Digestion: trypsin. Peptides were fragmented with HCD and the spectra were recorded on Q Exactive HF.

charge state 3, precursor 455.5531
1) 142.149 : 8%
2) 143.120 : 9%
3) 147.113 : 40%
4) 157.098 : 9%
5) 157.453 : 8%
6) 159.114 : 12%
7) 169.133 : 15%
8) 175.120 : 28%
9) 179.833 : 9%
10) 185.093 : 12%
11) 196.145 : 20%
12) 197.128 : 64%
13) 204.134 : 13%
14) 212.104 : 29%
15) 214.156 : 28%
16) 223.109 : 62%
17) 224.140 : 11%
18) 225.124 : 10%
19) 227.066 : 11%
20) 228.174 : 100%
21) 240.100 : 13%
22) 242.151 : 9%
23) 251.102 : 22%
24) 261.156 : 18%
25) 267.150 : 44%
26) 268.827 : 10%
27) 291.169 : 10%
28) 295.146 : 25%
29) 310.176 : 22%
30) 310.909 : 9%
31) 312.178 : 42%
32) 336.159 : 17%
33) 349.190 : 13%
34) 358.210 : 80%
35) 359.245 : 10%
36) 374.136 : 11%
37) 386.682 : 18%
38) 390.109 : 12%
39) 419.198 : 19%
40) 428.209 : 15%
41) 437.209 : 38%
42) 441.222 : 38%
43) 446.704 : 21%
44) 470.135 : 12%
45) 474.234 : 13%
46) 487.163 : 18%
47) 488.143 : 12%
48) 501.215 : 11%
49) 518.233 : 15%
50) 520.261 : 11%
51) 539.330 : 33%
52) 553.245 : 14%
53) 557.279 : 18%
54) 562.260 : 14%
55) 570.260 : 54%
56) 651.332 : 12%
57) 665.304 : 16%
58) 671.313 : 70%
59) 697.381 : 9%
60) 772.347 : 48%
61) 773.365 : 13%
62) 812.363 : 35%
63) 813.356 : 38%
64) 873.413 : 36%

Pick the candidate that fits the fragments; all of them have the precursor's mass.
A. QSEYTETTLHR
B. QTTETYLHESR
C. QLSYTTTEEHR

Best fit: C
Matching the b and y ions to the spectrum gives 2 for A, 1 for B and 11 for C.

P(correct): 99%
Identified fragments: {"175.12": "y1", "312.18": "y2", "441.22": "y3", "570.26": "y4", "671.31": "y5", "336.16": "y5 2+", "386.68": "y6 2+", "873.41": "y7", "437.21": "y7 2+", "562.26": "y9 2+", "242.15": "b2", "553.25": "y4-NH3", "428.21": "y7-H2O 2+", "224.14": "b2-H2O", "225.12": "b2-NH3", "474.23": "b4-H2O", "214.16": "a2"}